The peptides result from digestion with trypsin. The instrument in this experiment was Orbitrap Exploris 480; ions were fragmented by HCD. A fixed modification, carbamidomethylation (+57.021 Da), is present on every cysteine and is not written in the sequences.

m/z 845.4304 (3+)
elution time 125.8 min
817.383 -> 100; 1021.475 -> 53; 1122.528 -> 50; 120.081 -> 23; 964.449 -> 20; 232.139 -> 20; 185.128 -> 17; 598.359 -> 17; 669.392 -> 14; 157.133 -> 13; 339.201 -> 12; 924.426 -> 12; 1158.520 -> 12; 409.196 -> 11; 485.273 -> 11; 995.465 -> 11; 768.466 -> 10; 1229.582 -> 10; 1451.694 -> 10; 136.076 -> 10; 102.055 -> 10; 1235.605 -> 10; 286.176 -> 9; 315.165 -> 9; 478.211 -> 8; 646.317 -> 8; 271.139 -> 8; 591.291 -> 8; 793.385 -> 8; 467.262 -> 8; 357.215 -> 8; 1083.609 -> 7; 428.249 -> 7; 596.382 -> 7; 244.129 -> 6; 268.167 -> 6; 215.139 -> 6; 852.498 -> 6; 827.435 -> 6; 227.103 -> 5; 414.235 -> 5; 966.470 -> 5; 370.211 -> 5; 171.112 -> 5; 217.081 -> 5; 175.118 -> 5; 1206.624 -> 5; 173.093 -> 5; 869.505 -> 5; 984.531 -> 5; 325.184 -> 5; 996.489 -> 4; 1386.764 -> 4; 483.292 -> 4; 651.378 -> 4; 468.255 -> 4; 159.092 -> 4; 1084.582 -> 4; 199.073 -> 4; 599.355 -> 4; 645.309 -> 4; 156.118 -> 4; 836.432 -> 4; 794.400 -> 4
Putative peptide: TIAAAGLAVTDVSEITGFPEIMDGR
Estimated confidence: 80%
Could also be: AITAAGLAVTDVSEITGFPEIMDGR (10%)
The evidence is split between these peptides.
Measured neutral mass: 2533.269 Da
Explained peaks (top candidate): 102.055 (Imm-E), 120.081 (Imm-F), 157.133 (int IA-28), 171.112 (int GL), 175.118 (y1), 185.128 (int IA), 199.073 (int TD-18), 215.139 (b2), 217.081 (int TD), 227.103 (int PE), 232.139 (y2), 268.167 (b3-18), 271.139 (int AAAG), 286.176 (b3), 339.201 (b4-18), 357.215 (b4), 409.196 (y7(2+)), 428.249 (b5), 467.262 (b6-18), 478.211 (y4), 485.273 (b6), 591.291 (y5), 598.359 (b7), 651.378 (b8-18), 669.392 (b8), 768.466 (b9), 817.383 (y7), 869.505 (b10), 964.449 (y8), 984.531 (b11), 1021.475 (y9), 1083.609 (b12), 1122.528 (y10), 1235.605 (y11), 1451.694 (y13)